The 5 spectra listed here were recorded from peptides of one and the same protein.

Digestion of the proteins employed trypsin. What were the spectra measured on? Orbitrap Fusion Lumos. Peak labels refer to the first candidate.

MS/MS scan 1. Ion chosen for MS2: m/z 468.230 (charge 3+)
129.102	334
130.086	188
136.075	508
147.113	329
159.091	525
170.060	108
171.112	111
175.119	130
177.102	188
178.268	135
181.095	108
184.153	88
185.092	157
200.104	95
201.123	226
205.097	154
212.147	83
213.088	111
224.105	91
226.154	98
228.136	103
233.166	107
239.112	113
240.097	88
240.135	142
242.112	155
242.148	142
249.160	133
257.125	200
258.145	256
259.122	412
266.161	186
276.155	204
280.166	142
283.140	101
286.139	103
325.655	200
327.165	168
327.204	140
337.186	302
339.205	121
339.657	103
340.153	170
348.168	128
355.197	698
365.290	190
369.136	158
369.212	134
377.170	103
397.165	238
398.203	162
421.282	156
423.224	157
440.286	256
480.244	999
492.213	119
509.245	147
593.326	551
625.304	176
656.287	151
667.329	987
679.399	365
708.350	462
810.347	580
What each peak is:
- y1 +K, 147.113
- y2 +E, 276.155
- y3 +F, 423.224
- y4 +G, 480.244
- y5 +I, 593.326
- y6 +D, 708.350
- b2 +HK, 266.161
- b4 +EN, 509.245
- b5++ +W, 348.168
- b6 +D, 810.347
- y1-H2O, 129.102
- y1-NH3, 130.086
- y2-H2O, 258.145
- b4-NH3, 492.213
- b5-NH3++, 339.657
- b6-NH3++, 397.165
- int DIG, 286.139
- immonium W, 159.091
Top candidate: HKENWDIGFEK
Conf.: firm, 99%

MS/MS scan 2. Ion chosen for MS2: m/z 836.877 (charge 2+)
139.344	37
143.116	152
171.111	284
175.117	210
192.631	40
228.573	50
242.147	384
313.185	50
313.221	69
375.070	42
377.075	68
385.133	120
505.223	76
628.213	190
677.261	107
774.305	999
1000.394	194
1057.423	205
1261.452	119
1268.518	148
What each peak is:
- y4, 505.223
- y6 +GD, 677.261
- y7 +P, 774.305
- y9 +PE, 1000.394
- y10 +G, 1057.423
- b2 +AV, 171.111
- b3 +A, 242.147
- y13-CH4SO, 1268.518
- a2, 143.116
- int PGDD, 385.133
- int PGDDQD, 628.213
Top candidate: AVAVAGM[+15.9949]GPEPGDDQDK
Conf.: good, 90%

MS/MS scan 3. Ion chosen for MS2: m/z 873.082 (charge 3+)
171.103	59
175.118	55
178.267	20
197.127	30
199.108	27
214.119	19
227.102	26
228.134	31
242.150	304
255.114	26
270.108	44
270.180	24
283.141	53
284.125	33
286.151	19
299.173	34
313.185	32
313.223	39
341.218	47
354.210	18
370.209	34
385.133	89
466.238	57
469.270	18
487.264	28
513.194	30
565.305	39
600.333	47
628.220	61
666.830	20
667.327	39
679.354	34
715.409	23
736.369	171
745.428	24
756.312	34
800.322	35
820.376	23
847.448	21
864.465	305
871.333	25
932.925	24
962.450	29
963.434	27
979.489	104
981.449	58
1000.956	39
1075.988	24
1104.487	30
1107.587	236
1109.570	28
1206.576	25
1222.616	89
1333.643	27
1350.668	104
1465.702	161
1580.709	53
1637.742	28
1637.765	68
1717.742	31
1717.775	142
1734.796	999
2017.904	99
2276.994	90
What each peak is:
- y1 +R, 175.118
- y3 +YQ, 466.238
- y4 +V, 565.305
- y5 +N, 679.354
- y6 +G, 736.369
- y7 +K, 864.465
- y8 +D, 979.489
- y9 +K, 1107.587
- y10 +D, 1222.616
- y11 +Q, 1350.668
- y12 +D, 1465.702
- y13 +D, 1580.709
- y14 +G, 1637.742
- y15 +P, 1734.796
- y18 +GPE, 2017.904
- y21 +AGM, 2276.994
- b3 +AVA, 242.150
- b4 +V, 341.218
- b6 +AG, 469.270
- y2-NH3, 286.151
- y7-NH3, 847.448
- y8-NH3, 962.450
- y11-NH3, 1333.643
- y11-H2O++, 666.830
- y11-NH3++, 667.327
- y15-NH3, 1717.775
- y18-NH3++, 1000.956
- b19-NH3++, 932.925
- a4, 313.223
- int PE-CO, 199.108
- int NV, 214.119
- int PE, 227.102
- int VAG, 228.134
- int PGD, 270.108
- int VAV, 270.180
- int PGDD, 385.133
- int PGDDQ, 513.194
- int PGDDQD, 628.220
Top candidate: AVAVAGMGPEPGDDQDKDKGNVYQR
Conf.: firm, 99%

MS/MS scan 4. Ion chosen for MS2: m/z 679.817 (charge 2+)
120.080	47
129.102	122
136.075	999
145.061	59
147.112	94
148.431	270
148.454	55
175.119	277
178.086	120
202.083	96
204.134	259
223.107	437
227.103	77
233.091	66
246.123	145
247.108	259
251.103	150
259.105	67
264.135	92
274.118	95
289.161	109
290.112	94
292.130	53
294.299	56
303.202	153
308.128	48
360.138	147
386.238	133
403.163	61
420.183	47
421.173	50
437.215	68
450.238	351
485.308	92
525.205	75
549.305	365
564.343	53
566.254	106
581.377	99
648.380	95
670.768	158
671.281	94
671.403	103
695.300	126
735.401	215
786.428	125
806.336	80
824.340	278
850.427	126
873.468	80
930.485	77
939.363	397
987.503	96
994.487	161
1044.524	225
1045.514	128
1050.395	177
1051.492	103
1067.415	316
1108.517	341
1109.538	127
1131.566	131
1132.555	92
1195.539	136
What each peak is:
- y1 +K, 147.112
- y2 +G, 204.134
- y3 +V, 303.202
- y4 +M[+15.9949], 450.238
- y5 +V, 549.305
- y6 +V, 648.380
- y7 +S, 735.401
- y8 +D, 850.427
- y10 +GS, 994.487
- y11 +G, 1051.492
- y12 +G, 1108.517
- y13 +S, 1195.539
- b2 +YS, 251.103
- b3 +G, 308.128
- y1-H2O, 129.102
- y4-CH4SO, 386.238
- y5-CH4SO, 485.308
- y7-CH4SO, 671.403
- y8-CH4SO, 786.428
- y9-CH4SO, 873.468
- y10-CH4SO, 930.485
- y11-CH4SO, 987.503
- y12-CH4SO, 1044.524
- y13-CH4SO, 1131.566
- b2-H2O, 233.091
- b3-H2O, 290.112
- a2, 223.107
- int SG, 145.061
- int SGG, 202.083
- int VM[+15.9949], 247.108
- int SGGG, 259.105
- immonium Y, 136.075
Top candidate: YSGGGSDSVVM[+15.9949]VGK
Conf.: firm, 99%
Likely co-fragmented peptide: QYQDEEEFDR [z=2] - y1 175.119, b2 292.130, y3 437.215, y4 566.254, y5 695.300, y6 824.340, y7 939.363

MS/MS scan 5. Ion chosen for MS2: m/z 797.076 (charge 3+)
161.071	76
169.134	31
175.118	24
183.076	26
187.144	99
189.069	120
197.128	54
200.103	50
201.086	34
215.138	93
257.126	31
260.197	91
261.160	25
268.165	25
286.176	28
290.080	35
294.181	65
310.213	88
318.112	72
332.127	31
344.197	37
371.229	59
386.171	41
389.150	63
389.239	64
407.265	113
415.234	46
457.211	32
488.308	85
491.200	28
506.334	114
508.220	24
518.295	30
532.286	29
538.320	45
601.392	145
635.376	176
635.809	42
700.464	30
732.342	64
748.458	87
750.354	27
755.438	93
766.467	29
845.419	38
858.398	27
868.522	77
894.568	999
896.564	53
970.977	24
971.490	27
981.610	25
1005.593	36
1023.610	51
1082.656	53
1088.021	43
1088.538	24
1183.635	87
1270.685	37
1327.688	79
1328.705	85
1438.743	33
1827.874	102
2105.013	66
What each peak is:
- y2 +LK, 260.197
- y3 +E, 389.239
- y4 +V, 488.308
- y5 +L, 601.392
- y6 +V, 700.464
- y8 +PP, 894.568
- y9 +E, 1023.610
- y10 +C[+57.0215], 1183.635
- y12 +GS, 1327.688
- b2 +GM, 189.069
- b3 +E, 318.112
- b4 +A, 389.150
- b7 +FLT, 750.354
- y3-H2O, 371.229
- y9-H2O, 1005.593
- b7-H2O, 732.342
- b8-H2O, 845.419
- int PV-CO, 169.134
- int EA-H2O, 183.076
- int LT-CO, 187.144
- int PV, 197.128
- int AQ, 200.103
- int EA, 201.086
- int LT, 215.138
- int AQG, 257.126
- int FL, 261.160
- int TIA-H2O, 268.165
- int TIA, 286.176
- int C[+57.0215]E, 290.080
- int PPV, 294.181
- int PVL, 310.213
- int MEA, 332.127
- int PPVL, 407.265
- int PPVLV, 506.334
- int PVLVE, 538.320
- int PPVLVE, 635.376
Top candidate: GMEAFLTIAQGSC[+57.0215]EPPVLVELK
Conf.: firm, 99%

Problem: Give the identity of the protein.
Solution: Cytosol aminopeptidase domain-containing protein (g.27273, A0A1B6GLC1, Cuerna arida).

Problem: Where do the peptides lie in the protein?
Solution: AVAVAGMGPEPGDDQDK (4-20), AVAVAGMGPEPGDDQDKDKGNVYQR (4-28), HKENWDIGFEK (99-109), GMEAFLTIAQGSCEPPVLVELK (159-180), YSGGGSDSVVMVGK (181-194).

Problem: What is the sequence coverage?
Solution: 72 of 433 residues (17%).